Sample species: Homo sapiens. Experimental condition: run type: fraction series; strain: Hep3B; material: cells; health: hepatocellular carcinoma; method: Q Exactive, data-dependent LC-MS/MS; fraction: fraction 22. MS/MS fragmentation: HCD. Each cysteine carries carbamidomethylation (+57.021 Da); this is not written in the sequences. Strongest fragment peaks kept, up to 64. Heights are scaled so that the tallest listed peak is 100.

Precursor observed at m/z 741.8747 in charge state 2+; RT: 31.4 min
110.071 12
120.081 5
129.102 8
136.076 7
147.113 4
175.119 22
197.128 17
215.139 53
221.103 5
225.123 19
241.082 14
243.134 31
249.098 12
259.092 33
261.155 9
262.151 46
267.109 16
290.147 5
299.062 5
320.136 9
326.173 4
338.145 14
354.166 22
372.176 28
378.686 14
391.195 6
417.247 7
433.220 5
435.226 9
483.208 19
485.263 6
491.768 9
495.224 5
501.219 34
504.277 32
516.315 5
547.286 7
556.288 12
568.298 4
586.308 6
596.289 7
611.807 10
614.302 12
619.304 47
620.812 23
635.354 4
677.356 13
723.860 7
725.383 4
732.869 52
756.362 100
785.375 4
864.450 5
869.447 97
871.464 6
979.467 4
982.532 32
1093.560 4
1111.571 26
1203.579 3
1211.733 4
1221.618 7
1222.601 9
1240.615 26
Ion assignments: y6+ = 756.362, y7+ = 869.447, a2+ = 215.139, parent-H2O++ = 732.869, y5+ = 619.304, y2+ = 262.151, b4+ = 501.219, int(EE) = 259.092, y8+ = 982.532, y4+ = 504.277, b2+ = 243.134, b3+ = 372.176, y10+ = 1240.615, y9+ = 1111.571, y10++ = 620.812, y1+ = 175.119, b3-H2O+ = 354.166, b2-H2O+ = 225.123, b4-H2O+ = 483.208, int(EE-H2O) = 241.082, y6++ = 378.686, y11++ = 677.356, imm H = 110.071, b5+ = 614.302, y9++ = 556.288, y10-H2O++ = 611.807, y8++ = 491.768, y10-H2O+ = 1222.601, y7++ = 435.226, y9-H2O++ = 547.286, b5-H2O+ = 596.289, int(LEEI) = 485.263, a5+ = 586.308, y3+ = 391.195, b7+ = 864.450, b8+ = 979.467, y9-H2O+ = 1093.560, b10-H2O+ = 1203.579
Top candidate: ELEEILHDLESR (confidence 0.99)
Mass error: -0.9 ppm | Explained intensity: 83% | Bond coverage: 11 of 11 | Measured neutral mass: 1481.735 Da | Order taken from the database: none